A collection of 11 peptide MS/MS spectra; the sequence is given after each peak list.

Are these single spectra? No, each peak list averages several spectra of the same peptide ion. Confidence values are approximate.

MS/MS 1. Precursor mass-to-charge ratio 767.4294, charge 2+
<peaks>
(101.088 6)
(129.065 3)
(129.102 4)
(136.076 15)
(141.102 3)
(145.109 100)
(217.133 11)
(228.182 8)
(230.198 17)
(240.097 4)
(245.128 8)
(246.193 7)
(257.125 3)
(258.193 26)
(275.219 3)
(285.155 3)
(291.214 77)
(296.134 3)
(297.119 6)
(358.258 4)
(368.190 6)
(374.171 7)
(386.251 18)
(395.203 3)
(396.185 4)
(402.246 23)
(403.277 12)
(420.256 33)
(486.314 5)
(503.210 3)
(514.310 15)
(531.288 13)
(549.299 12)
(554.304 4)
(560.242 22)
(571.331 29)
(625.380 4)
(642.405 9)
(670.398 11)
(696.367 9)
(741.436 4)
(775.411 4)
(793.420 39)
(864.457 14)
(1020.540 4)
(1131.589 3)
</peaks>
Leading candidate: (+144.10)-LQQGVAPFEEK(+144.10)
Match confidence: 0.99
Monoisotopic mass: 1532.8442 Da; Explained intensity: 82%; Backbone bonds with an ion: 10 of 10; Organism: Arabidopsis thaliana
Identified fragments: 145.11 is whole tag, 217.13 is int(PF-CO), 230.20 is a1, 245.13 is int(PF), 257.13 is int(QQ), 258.19 is b1, 285.16 is int(QGV), 291.21 is y1, 358.26 is a2, 374.17 is int(PFE), 386.25 is b2, 402.25 is y2-H2O, 420.26 is y2, 486.31 is a3, 503.21 is int(PFEE), 514.31 is b3, 531.29 is y3-H2O, 549.30 is y3, 554.30 is b4-NH3, 571.33 is b4, 642.41 is a5, 670.40 is b5, 696.37 is y4, 741.44 is b6, 775.41 is y5-H2O, 793.42 is y5, 864.46 is y6, 1020.54 is y8

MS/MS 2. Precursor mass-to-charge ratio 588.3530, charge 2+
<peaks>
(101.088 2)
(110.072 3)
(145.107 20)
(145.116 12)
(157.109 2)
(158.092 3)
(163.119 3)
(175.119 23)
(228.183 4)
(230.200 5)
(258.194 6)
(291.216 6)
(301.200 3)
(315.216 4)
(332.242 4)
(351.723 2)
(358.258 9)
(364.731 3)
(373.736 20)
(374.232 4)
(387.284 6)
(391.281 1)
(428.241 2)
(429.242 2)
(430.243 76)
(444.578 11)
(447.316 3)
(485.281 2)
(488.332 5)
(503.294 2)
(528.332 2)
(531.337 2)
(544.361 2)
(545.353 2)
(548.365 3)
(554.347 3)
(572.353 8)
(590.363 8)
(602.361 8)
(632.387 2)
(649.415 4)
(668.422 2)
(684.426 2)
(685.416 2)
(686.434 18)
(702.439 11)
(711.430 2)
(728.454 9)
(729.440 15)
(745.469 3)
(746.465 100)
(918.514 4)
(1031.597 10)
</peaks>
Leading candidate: (+144.10)-LGDPTTK(+144.10)R
Match confidence: 0.99
Monoisotopic mass: 1174.6914 Da; Explained intensity: 67%; Backbone bonds with an ion: 7 of 7; Organism: Arabidopsis thaliana
Identified fragments: 145.11 is whole tag, 157.11 is y1-H2O, 158.09 is y1-NH3, 175.12 is y1, 230.20 is a1, 258.19 is b1, 315.22 is b2, 364.73 is y5-H2O(2+), 373.74 is y5(2+), 374.23 is y5(2+)+i, 430.24 is b3, 447.32 is y2, 531.34 is y3-NH3, 548.37 is y3, 572.35 is int(PTTK(+144.10)), 632.39 is y4-NH3, 649.42 is y4, 728.45 is y5-H2O, 729.44 is y5-NH3, 746.47 is y5, 918.51 is y7

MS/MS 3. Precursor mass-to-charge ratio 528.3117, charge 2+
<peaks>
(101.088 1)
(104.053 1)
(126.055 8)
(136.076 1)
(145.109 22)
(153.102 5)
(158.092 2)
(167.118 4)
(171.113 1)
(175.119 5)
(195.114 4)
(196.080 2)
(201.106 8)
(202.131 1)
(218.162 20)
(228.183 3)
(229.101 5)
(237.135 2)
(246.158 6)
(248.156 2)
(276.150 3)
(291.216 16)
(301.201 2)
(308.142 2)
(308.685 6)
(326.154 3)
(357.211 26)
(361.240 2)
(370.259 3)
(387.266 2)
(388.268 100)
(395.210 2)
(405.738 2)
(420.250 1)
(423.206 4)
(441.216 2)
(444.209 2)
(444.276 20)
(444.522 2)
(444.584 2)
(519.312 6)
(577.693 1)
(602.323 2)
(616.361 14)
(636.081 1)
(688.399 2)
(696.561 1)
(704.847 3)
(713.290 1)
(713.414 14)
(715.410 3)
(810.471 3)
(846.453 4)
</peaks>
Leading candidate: (+144.10)-TPPPMPK(+144.10)
Match confidence: 0.99
Monoisotopic mass: 1054.6089 Da; Explained intensity: 74%; Backbone bonds with an ion: 6 of 6; Organism: Arabidopsis thaliana
Identified fragments: 104.05 is immonium M, 145.11 is whole tag, 167.12 is int(PP-CO), 195.11 is int(PP), 201.11 is int(PM-CO), 218.16 is a1, 229.10 is int(PM), 246.16 is b1, 291.22 is y1, 308.69 is y4(2+), 326.15 is int(PPM), 357.21 is y5(2+), 370.26 is y2-H2O, 388.27 is y2, 405.74 is y6(2+), 423.21 is int(PPPM), 519.31 is y3, 616.36 is y4, 713.41 is y5, 810.47 is y6

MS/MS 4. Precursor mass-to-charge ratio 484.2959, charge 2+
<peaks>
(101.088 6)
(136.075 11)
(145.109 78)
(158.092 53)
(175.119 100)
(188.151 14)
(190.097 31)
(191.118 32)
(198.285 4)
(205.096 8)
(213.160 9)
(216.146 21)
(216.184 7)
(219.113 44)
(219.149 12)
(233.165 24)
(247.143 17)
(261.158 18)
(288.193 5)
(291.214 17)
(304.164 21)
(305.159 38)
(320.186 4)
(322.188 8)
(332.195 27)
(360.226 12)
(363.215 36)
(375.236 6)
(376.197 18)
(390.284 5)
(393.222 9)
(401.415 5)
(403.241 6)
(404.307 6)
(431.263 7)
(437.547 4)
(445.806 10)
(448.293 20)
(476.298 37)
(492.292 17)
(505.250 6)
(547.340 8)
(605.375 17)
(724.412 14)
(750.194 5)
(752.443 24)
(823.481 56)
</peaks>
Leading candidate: (+144.10)-AFIVAFR
Match confidence: 0.99
Monoisotopic mass: 966.5773 Da; Explained intensity: 66%; Backbone bonds with an ion: 6 of 6; Organism: Arabidopsis thaliana
Identified fragments: 145.11 is whole tag, 158.09 is y1-NH3, 175.12 is y1, 188.15 is a1, 191.12 is int(AF-CO), 213.16 is int(IV), 216.15 is b1, 219.11 is int(AF), 233.17 is int(FI-CO), 261.16 is int(FI), 305.16 is y2-NH3, 322.19 is y2, 360.23 is int(FIV), 363.22 is b2, 376.20 is y3-NH3, 393.22 is y3, 431.26 is int(FIVA), 476.30 is b3, 492.29 is y4, 605.38 is y5, 752.44 is y6

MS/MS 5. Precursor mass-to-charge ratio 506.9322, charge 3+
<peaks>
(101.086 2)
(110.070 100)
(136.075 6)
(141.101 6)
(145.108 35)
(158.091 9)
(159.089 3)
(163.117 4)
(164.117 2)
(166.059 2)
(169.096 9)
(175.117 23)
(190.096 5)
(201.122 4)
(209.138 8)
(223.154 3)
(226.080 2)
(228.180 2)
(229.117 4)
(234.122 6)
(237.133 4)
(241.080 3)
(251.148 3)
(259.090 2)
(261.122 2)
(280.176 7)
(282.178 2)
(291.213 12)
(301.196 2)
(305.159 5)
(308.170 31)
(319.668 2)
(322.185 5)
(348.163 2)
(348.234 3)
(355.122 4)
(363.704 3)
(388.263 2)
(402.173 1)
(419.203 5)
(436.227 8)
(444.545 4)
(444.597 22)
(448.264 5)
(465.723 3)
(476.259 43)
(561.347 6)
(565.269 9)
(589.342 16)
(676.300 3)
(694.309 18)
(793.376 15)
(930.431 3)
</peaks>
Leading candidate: (+144.10)-YPALHVEENFR
Match confidence: 0.99
Monoisotopic mass: 1517.7749 Da; Explained intensity: 83%; Backbone bonds with an ion: 9 of 10; Organism: Arabidopsis thaliana
Identified fragments: 110.07 is immonium H, 136.08 is immonium Y, 141.10 is int(PA-CO), 145.11 is whole tag, 158.09 is y1-NH3, 169.10 is int(PA), 175.12 is y1, 201.12 is int(VE-CO), 209.14 is int(HV-CO), 223.15 is int(LH-CO), 229.12 is int(VE), 237.13 is int(HV), 241.08 is int(EE-H2O), 251.15 is int(LH), 259.09 is int(EE), 280.18 is a1, 282.18 is int(PAL), 305.16 is y2-NH3, 308.17 is b1, 322.19 is y2, 363.70 is b5(2+), 419.20 is y3-NH3, 436.23 is y3, 448.26 is a3, 465.72 is y7(2+), 476.26 is b3, 561.35 is a4, 565.27 is y4, 589.34 is b4, 676.30 is y5-H2O, 694.31 is y5, 793.38 is y6, 930.43 is y7

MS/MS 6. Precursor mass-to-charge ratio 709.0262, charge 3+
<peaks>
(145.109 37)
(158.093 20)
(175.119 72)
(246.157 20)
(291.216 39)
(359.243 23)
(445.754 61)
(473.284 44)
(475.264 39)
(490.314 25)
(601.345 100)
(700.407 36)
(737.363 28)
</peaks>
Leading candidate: (+144.10)-TINQVQETGSSVFDATQR
Match confidence: 0.90
Monoisotopic mass: 2124.0569 Da; Explained intensity: 77%; Backbone bonds with an ion: 8 of 17; Organism: Arabidopsis thaliana
Identified fragments: 145.11 is whole tag, 158.09 is y1-NH3, 175.12 is y1, 246.16 is b1, 359.24 is b2, 473.28 is b3, 475.26 is y4, 601.35 is b4, 700.41 is b5, 737.36 is y6

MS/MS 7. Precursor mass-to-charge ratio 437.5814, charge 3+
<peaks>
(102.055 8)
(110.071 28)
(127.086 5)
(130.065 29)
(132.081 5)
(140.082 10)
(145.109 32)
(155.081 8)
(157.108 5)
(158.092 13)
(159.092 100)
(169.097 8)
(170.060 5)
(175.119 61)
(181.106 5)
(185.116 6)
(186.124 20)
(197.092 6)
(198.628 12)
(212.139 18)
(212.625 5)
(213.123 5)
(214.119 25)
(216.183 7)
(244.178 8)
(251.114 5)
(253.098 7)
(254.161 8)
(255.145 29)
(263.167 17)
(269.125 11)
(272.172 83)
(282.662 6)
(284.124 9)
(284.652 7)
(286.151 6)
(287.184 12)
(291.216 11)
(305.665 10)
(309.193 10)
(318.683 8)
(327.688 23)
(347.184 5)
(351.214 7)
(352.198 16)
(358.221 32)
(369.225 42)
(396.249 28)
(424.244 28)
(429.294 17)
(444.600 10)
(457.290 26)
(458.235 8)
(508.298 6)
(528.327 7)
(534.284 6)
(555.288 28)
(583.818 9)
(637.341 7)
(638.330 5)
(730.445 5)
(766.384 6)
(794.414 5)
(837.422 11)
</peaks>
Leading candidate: (+144.10)-VNVAEERPPR
Match confidence: 0.99
Monoisotopic mass: 1309.7224 Da; Explained intensity: 54%; Backbone bonds with an ion: 9 of 9; Organism: Arabidopsis thaliana
Identified fragments: 102.06 is immonium E, 145.11 is whole tag, 157.11 is y1-H2O, 158.09 is y1-NH3, 175.12 is y1, 185.12 is y3(2+), 186.12 is int(NV-CO), 214.12 is int(NV), 216.18 is a1, 244.18 is b1, 254.16 is y2-H2O, 255.15 is y2-NH3, 263.17 is y4(2+), 272.17 is y2, 286.15 is int(ER), 318.68 is y5-H2O(2+), 327.69 is y5(2+), 351.21 is y3-H2O, 352.20 is y3-NH3, 358.22 is b2, 369.23 is y3, 429.29 is a3, 457.29 is b3, 508.30 is y4-NH3, 528.33 is b4, 534.28 is y9(2+), 637.34 is y5-NH3, 766.38 is y6-NH3, 837.42 is y7-NH3

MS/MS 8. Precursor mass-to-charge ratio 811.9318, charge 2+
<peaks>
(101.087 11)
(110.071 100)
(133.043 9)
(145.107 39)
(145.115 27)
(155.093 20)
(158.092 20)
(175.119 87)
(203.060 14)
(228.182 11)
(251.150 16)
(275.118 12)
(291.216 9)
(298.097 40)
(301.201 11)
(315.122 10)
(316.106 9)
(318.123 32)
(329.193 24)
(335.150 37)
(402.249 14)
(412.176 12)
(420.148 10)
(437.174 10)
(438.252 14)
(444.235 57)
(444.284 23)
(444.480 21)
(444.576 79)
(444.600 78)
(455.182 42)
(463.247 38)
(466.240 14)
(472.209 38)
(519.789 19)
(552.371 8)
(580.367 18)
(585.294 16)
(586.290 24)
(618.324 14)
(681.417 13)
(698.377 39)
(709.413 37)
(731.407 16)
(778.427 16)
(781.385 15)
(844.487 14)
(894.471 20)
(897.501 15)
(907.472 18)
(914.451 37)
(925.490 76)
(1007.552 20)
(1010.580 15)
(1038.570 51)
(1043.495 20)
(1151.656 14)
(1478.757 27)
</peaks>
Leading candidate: (+144.10)-YK(+144.10)ESELIHC(+57.02)R
Match confidence: 0.99
Monoisotopic mass: 1621.8490 Da; Explained intensity: 60%; Backbone bonds with an ion: 7 of 9; Organism: Arabidopsis thaliana
Identified fragments: 110.07 is immonium H, 133.04 is immonium C(cam), 145.11 is whole tag, 158.09 is y1-NH3, 175.12 is y1, 251.15 is int(IH), 298.10 is int(HC(+57.02)), 318.12 is y2-NH3, 335.15 is y2, 402.25 is int(K(+144.10)E), 455.18 is y3-NH3, 463.25 is b5(2+), 472.21 is y3, 519.79 is b6(2+), 552.37 is a2, 580.37 is b2, 585.29 is y4, 618.32 is int(K(+144.10)ESE), 681.42 is a3, 698.38 is y5, 709.41 is b3, 778.43 is b4-H2O, 897.50 is a5, 907.47 is b5-H2O, 914.45 is y7, 925.49 is b5, 1010.58 is a6, 1038.57 is b6, 1043.50 is y8, 1151.66 is b7

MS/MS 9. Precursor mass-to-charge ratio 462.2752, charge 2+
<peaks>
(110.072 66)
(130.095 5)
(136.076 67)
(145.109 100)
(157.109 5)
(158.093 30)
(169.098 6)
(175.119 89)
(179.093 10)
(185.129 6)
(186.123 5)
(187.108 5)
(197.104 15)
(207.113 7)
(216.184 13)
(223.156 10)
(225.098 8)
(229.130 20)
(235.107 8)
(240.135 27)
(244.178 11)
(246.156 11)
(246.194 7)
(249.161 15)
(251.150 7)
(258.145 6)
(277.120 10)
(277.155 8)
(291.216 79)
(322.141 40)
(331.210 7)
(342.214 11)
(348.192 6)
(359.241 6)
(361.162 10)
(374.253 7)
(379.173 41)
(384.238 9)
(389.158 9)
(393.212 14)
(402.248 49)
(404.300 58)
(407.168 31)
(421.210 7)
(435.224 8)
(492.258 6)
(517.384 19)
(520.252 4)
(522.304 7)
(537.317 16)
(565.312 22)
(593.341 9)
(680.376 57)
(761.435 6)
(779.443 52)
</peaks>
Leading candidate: (+144.10)-VSAYIAR
Match confidence: 0.99
Monoisotopic mass: 922.5358 Da; Explained intensity: 51%; Backbone bonds with an ion: 6 of 6
Identified fragments: 136.08 is immonium Y, 145.11 is whole tag, 157.11 is y1-H2O, 158.09 is y1-NH3, 175.12 is y1, 216.18 is a1, 229.13 is y2-NH3, 244.18 is b1, 246.16 is y2, 322.14 is int(SAY), 331.21 is b2, 342.21 is y3-NH3, 348.19 is int(AYI), 359.24 is y3, 374.25 is a3, 384.24 is b3-H2O, 402.25 is b3, 435.22 is int(SAYI), 522.30 is y4, 537.32 is a4, 565.31 is b4, 593.34 is y5, 680.38 is y6

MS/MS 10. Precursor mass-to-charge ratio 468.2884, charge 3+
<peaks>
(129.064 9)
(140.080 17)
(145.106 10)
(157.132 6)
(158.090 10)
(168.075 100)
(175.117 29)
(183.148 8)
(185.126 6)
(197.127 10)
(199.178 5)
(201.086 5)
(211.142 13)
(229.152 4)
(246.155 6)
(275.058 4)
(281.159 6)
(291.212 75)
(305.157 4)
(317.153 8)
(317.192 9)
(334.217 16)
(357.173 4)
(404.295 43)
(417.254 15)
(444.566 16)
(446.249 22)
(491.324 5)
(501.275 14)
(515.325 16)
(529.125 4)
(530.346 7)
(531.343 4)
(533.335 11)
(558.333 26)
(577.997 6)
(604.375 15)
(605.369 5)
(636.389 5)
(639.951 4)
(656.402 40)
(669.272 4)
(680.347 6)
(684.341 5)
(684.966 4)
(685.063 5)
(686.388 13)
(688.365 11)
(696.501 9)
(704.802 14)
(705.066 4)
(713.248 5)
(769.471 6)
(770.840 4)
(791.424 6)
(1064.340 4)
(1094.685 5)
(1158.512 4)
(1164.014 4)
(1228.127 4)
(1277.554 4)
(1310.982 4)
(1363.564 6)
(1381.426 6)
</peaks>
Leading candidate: (+144.10)-TAQLQLAEIK(+144.10)
Match confidence: 0.99
Monoisotopic mass: 1401.8435 Da; Explained intensity: 32%; Backbone bonds with an ion: 8 of 9; Organism: Arabidopsis thaliana
Identified fragments: 145.11 is whole tag, 246.16 is b1, 291.21 is y1, 317.19 is b2, 404.30 is y2, 417.25 is a3, 515.33 is y3-H2O, 533.34 is y3, 558.33 is b4, 604.38 is y4, 605.37 is y4+i, 686.39 is b5

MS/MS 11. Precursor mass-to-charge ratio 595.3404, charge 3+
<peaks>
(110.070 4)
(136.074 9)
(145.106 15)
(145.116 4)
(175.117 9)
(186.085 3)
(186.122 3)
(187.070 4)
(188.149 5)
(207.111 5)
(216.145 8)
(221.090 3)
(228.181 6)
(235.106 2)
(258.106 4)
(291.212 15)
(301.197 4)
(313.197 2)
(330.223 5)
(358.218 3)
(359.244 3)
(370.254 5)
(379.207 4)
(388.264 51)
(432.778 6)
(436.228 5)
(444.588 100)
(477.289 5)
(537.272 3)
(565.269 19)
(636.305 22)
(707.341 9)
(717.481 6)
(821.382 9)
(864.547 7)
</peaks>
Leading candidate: (+144.10)-AYGEAANVFGK(+144.10)PK(+144.10)
Match confidence: 0.99
Monoisotopic mass: 1782.9994 Da; Explained intensity: 62%; Backbone bonds with an ion: 11 of 12; Organism: Arabidopsis thaliana
Identified fragments: 136.07 is immonium Y, 145.11 is whole tag, 186.09 is int(AN), 186.12 is y2-NH3(2+), 187.07 is int(GE), 188.15 is a1, 216.15 is b1, 221.09 is int(YG), 258.11 is int(GEA), 291.21 is y1, 330.22 is int(GK(+144.10)), 359.24 is y4(2+), 370.25 is y2-H2O, 379.21 is b2, 388.26 is y2, 432.78 is y5(2+), 436.23 is b3, 477.29 is int(FGK(+144.10)), 537.27 is a4, 565.27 is b4, 636.31 is b5, 707.34 is b6, 717.48 is y4, 821.38 is b7, 864.55 is y5

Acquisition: The sample was prepared from Arabidopsis thaliana. Method used for fragmentation: HCD.